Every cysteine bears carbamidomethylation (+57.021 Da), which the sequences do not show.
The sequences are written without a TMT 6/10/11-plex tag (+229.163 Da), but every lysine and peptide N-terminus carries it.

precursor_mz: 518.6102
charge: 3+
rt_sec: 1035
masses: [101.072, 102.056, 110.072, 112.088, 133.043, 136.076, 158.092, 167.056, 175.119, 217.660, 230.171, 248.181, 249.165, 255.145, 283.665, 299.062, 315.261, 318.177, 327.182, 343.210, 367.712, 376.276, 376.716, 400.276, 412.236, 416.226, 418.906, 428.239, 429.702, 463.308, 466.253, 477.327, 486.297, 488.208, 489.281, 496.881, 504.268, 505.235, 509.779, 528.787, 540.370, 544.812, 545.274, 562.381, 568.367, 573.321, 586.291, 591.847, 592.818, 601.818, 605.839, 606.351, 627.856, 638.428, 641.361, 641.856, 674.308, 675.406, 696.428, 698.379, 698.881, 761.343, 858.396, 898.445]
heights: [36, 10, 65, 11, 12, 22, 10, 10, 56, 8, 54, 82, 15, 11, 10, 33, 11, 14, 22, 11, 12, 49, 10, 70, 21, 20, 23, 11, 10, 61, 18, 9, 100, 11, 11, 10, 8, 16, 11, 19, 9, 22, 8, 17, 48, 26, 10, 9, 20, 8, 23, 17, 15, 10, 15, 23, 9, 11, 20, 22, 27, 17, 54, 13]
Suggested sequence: VAPAQPSEEGPSR (prob. 99%)
Calculated monoisotopic mass: 1552.8048 Da
Precursor error: +2.5 ppm
Explained intensity: 30%
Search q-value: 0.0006
Protein: Eukaryotic translation initiation factor 4B (Eif4b, Q5RKG9)
Protein positions: 512-524
Precursor neutral mass: 1552.809 Da
Order not shown by the fragments: V1-A2, P3-A4, G10-S12
Peak identities: {"101.072": "imm(Q)", "102.056": "imm(E)", "112.088": "imm(R-NH3)", "158.092": "y1-NH3", "175.119": "y1", "230.171": "cleaved tag", "400.276": "b2", "416.226": "y4", "429.702": "y8++", "540.370": "a4", "545.274": "y5", "568.367": "b4", "674.308": "y6", "696.428": "b5", "761.343": "y7", "858.396": "y8"}

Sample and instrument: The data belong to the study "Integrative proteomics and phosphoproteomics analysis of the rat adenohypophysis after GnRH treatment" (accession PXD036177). Sample species: Rattus norvegicus. Recorded for this sample: material: adenohypophysis; multiplexed conditions: negative control and GnRH (gonadorelin) treated. Cleavage enzyme: trypsin. These are HCD spectra acquired on Q Exactive HF.